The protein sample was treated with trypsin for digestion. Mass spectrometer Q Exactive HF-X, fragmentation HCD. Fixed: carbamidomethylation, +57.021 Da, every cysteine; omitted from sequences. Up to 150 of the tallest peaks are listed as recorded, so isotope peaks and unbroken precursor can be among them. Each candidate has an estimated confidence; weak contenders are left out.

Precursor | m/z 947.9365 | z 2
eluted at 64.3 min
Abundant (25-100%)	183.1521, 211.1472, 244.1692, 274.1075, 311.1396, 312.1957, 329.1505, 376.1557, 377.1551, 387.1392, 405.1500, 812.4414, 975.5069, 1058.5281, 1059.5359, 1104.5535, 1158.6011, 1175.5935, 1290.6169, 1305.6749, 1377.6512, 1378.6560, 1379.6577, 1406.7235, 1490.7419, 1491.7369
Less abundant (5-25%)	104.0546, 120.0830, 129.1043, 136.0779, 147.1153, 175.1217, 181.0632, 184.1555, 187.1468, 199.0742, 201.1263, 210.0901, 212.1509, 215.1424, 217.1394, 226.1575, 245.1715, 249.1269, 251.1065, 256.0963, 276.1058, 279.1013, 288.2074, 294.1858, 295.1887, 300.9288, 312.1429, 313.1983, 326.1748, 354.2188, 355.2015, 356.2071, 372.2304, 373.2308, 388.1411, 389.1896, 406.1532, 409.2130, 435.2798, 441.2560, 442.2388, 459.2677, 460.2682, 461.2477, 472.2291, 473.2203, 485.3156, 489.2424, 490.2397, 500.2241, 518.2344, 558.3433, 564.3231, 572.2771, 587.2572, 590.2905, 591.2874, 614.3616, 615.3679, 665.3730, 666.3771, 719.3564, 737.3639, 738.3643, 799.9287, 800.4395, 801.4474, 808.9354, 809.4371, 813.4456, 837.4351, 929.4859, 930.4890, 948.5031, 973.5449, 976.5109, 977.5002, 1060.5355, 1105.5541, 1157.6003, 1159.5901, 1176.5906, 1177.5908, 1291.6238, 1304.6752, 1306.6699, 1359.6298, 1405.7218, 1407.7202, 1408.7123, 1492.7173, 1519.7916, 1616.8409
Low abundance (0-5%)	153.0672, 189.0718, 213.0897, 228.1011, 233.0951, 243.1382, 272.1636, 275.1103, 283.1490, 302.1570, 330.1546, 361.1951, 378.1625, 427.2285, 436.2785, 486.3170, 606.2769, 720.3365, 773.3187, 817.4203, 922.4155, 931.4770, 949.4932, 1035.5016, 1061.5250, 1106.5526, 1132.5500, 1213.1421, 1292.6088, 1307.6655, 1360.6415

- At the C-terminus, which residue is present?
  Residue: arginine (R).

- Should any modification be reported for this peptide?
  No, nothing to report.

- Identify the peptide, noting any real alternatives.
  ESGMISDAEYFTEFLR (confidence 90%)

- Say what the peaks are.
  104.0546 [M immonium] | 120.0830 [F immonium] | 136.0779 [Y immonium] | 175.1217 [y1] | 199.0742 [b2-18] | 256.0963 [b3-18] | 274.1075 [b3] | 275.1103 [b3 isotope] | 276.1058 [internal SGM] | 288.2074 [y2] | 302.1570 [internal GMI] | 377.1551 [a4] | 387.1392 [b4-18] | 388.1411 [b4-18 isotope] | 389.1896 [internal SGMI] | 405.1500 [b4] | 406.1532 [b4 isotope] | 435.2798 [y3] | 490.2397 [a5] | 500.2241 [b5-18] | 518.2344 [b5] | 564.3231 [y4] | 587.2572 [b6-18] | 665.3730 [y5] | 666.3771 [y5 isotope] | 737.3639 [y12-17^2+] | 773.3187 [b8-18] | 812.4414 [y6] | 813.4456 [y6 isotope] | 975.5069 [y7] | 976.5109 [y7 isotope] | 1104.5535 [y8] | 1105.5541 [y8 isotope] | 1106.5526 [y8 2nd isotope] | 1175.5935 [y9] | 1176.5906 [y9 isotope] | 1177.5908 [y9 2nd isotope] | 1290.6169 [y10] | 1291.6238 [y10 isotope] | 1377.6512 [y11] | 1378.6560 [y11 isotope] | 1379.6577 [y11 2nd isotope] | 1490.7419 [y12] | 1491.7369 [y12 isotope]
Looks chimeric with: YDPITFVEEWEIQPK, 2+, precursor 947.49. Ions: 147.1153 [y1] | 244.1692 [y2] | 279.1013 [b2] | 372.2304 [y3] | 376.1557 [b3] | 485.3156 [y4] | 489.2424 [b4] | 590.2905 [b5] | 614.3616 [y5] | 800.4395 [y6] | 929.4859 [y7] | 1058.5281 [y8] | 1157.6003 [y9] | 1304.6752 [y10] | 1405.7218 [y11]